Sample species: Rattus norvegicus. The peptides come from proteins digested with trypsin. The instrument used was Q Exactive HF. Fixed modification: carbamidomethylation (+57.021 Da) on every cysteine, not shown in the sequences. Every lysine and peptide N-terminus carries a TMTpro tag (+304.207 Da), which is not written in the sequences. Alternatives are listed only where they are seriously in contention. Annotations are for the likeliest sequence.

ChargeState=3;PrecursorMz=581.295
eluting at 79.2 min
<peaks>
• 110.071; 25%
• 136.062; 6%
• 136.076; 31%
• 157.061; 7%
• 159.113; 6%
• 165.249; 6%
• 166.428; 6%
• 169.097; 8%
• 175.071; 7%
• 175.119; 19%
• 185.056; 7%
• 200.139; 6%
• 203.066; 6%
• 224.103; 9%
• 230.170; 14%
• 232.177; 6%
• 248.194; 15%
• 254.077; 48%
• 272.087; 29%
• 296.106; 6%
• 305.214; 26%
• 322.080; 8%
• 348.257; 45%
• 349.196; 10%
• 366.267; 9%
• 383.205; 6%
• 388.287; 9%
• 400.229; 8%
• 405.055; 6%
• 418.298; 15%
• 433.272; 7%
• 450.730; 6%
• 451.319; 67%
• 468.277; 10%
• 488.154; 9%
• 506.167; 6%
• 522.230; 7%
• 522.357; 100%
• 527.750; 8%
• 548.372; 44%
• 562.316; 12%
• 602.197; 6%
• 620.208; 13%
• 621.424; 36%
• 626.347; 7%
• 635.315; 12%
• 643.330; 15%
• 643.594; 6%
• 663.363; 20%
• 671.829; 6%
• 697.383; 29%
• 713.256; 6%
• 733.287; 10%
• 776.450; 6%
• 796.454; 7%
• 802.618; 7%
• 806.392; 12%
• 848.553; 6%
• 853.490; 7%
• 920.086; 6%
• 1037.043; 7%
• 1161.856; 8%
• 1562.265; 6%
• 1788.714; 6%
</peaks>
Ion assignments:
175.119,y1
400.229,y3
643.330,y5
806.392,y6
433.272,b2
562.316,b3
663.363,b4
776.450,b5
383.205,y3-NH3
136.076,Imm-Y
305.214,cleaved tag
Potential peptides:
1. GAETLCYGWPQR | 90%
Modifications: only the fixed ones; Molecular formula: C71[13C]7H117N19[15N]2O22S; Matched intensity: 17%; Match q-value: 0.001; Source protein: Pleckstrin and Sec7 domain containing (Psd, A0A8I6GKK2); Position in protein: 187-198; Residues whose order the peaks leave open: G1-A2, G8-W9, P10-Q11